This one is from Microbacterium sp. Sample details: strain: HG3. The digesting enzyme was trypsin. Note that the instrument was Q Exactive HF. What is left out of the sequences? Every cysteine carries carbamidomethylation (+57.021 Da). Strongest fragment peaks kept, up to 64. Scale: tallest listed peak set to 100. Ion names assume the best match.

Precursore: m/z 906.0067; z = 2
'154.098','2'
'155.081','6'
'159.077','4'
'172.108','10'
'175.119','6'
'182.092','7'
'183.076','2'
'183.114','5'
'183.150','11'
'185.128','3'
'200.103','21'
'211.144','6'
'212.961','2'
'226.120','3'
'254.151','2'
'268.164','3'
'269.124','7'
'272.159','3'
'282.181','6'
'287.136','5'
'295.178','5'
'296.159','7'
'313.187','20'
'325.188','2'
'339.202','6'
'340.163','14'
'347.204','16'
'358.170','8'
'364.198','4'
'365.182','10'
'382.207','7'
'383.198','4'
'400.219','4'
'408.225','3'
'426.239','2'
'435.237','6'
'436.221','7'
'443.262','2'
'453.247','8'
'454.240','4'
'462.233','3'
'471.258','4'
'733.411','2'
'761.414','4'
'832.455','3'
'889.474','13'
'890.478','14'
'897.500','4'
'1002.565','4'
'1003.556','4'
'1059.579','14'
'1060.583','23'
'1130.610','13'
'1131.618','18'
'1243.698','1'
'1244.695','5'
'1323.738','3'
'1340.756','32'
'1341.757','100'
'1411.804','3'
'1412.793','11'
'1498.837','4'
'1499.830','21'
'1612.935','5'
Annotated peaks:
mz,ion
175.119,y(1) +R
347.204,y(3) +AT
462.233,y(4) +D
761.414,y(7) +SVL
832.455,y(8) +A
889.474,y(9) +G
1002.565,y(10) +L
1059.579,y(11) +G
1130.610,y(12) +A
1243.698,y(13) +I
1340.756,y(14) +P
1411.804,y(15) +A
1498.837,y(16) +S
200.103,b(2) +QA
313.187,b(3) +L
400.219,b(4) +S
471.258,b(5) +A
1323.738,y(14)-NH3
182.092,b(2)-H2O
183.076,b(2)-NH3
295.178,b(3)-H2O
296.159,b(3)-NH3
382.207,b(4)-H2O
383.198,b(4)-NH3
453.247,b(5)-H2O
172.108,a(2)
443.262,a(5)
897.500,prec-NH3 2+
159.077,internal-SA
183.150,internal-PI-CO
185.128,internal-AL
211.144,internal-PI
254.151,internal-ALS-H2O
272.159,internal-ALS
282.181,internal-API
339.202,internal-PIAG
890.478,y(9) M+1
Best candidate: QALSAPIAGLGASVLDATR
How sure: very high
Lower-ranked matches: none in contention
Chemical formula: C78H135N23O26 | Mass error: +2.2 ppm | Explained intensity: 50% | Bond coverage: 14 of 18 | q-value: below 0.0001 | Neutral mass: 1809.999 Da | Order not shown by the fragments: Q1-A2, S13-L15, A17-T18